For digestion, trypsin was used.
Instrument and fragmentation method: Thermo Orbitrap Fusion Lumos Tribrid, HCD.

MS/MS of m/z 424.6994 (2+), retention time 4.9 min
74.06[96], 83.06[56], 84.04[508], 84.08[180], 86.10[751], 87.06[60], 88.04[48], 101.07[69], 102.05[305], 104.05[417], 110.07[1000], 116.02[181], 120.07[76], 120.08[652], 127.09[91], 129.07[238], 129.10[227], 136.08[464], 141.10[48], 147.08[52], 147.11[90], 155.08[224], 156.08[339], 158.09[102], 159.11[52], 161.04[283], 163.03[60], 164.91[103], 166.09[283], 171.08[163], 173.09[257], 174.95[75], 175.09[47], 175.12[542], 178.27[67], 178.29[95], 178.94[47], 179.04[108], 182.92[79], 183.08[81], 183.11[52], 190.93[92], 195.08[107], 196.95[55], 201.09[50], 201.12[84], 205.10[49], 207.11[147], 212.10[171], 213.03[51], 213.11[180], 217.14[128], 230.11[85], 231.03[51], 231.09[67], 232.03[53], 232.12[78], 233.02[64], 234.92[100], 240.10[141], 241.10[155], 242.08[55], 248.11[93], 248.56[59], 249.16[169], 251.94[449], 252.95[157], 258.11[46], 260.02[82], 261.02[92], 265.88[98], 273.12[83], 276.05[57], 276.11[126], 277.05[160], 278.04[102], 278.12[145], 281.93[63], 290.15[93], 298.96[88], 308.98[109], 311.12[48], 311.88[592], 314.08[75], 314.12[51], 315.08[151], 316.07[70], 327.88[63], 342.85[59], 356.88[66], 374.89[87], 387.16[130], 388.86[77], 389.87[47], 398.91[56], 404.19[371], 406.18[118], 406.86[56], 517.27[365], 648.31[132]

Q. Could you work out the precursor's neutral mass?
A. 847.384 Da = 2 × (m/z − 1.00728).

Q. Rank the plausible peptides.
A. EAMLNDR
Reliability: 0.98

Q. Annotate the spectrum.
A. 175.12 (y1 +R), 290.15 (y2 +D), 404.19 (y3 +N), 517.27 (y4 +L), 648.31 (y5 +M), 201.09 (b2 +EA), 158.09 (y1-NH3), 273.12 (y2-NH3), 387.16 (y3-NH3), 183.08 (b2-H2O), 314.12 (b3-H2O), 102.05 (a1), 173.09 (a2), 84.04 (E-H2O immonium), 86.10 (L/I immonium), 87.06 (N immonium), 88.04 (D immonium), 104.05 (M immonium)

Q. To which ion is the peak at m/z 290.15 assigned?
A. The peak at m/z 290.15 is assigned to y2, which represents the last 2 residues (DR), charge 1+.

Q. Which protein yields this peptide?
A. Amyloid beta precursor like protein 2 (APLP2, Q06481), residues 461 to 467 (other genes whose proteins hold it: 1).